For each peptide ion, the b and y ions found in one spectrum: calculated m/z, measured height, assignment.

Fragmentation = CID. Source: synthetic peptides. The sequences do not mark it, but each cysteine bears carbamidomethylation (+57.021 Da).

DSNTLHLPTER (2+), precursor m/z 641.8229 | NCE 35
376.706, 7 y6++
405.209, 1 y3+
418.157, 12 b4+
433.248, 3 y7++
483.772, 9 y8++
502.262, 100 y4+
531.241, 6 b5+
540.793, 12 y9++
584.309, 62 y10++
615.346, 58 y5+
668.300, 29 b6+
752.405, 96 y6+
781.384, 59 b7+
865.489, 21 y7+
966.537, 5 y8+
1108.527, 7 b10+

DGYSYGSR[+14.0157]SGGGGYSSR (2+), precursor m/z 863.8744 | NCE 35
652.803, 1 y13++
683.311, 1 y7+
740.332, 3 y8+
777.850, 1 y15++
806.361, 100 y16++
827.364, 9 y9+

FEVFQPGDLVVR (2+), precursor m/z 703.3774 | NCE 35
277.118, 11 b2+
373.256, 2 y3+
376.187, 13 b3+
486.340, 4 y4+
523.255, 7 b4+
565.322, 6 y10++
651.314, 32 b5+
658.388, 2 y6+
755.441, 100 y7+
883.500, 19 y8+
920.415, 2 b8+
1030.568, 21 y9+
1033.499, 1 b9+
1129.636, 8 y10+
1132.567, 2 b10+
1231.636, 2 b11+

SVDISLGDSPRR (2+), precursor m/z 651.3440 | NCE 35
302.135, 12 b3+
331.220, 2 y2+
400.722, 2 y7++
415.219, 5 b4+
428.273, 3 y3+
444.238, 4 y8++
500.780, 84 y9++
502.251, 6 b5+
515.305, 100 y4+
558.294, 5 y10++
615.335, 3 b6+
630.332, 2 y5+
672.356, 2 b7+
687.353, 3 y6+
787.383, 22 b8+
800.437, 2 y7+
887.469, 2 y8+
1127.569, 7 b11+